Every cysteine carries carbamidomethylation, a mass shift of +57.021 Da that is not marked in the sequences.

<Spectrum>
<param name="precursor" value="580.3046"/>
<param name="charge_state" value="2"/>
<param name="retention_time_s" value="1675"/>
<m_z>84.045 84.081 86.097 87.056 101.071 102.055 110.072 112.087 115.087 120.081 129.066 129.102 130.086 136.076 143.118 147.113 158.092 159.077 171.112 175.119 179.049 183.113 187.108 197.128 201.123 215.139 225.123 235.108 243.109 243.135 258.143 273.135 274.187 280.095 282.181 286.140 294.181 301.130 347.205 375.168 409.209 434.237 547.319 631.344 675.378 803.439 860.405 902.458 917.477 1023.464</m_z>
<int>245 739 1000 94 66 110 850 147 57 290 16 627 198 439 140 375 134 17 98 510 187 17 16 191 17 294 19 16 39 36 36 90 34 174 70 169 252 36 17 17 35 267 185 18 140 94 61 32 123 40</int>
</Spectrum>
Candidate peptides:
- ELNQQISATR [confident, 99%]
PTMs: none | Precursor mass error: -4.0 ppm | Share of listed intensity explained: 39% | Bond coverage: 7 of 9 | Measured neutral mass: 1158.595 Da
Fragment assignments:
84.045	imm E-H2O
86.097	imm L/I
87.056	imm N
101.071	imm Q
102.055	a1
112.087	imm R-NH3
158.092	y1-NH3
175.119	y1
215.139	a2
225.123	b2-H2O
243.135	b2
347.205	y3
434.237	y4
547.319	y5
675.378	y6
803.439	y7
917.477	y8

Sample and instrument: Material from Arabidopsis thaliana was analysed. The sample: strain: Col-0; material: roots; treatment: naphthyl acetic acid; dose: 5 µM; time: 3 days after treatment (17 days growth); medium: 0.3x Murashige and Skoog, 1% sucrose, liquid; extract: anti-GFP co-immunoprecipitation of crosslinked microsomes. Protein digestion was performed with trypsin. Acquisition was done on Q Exactive.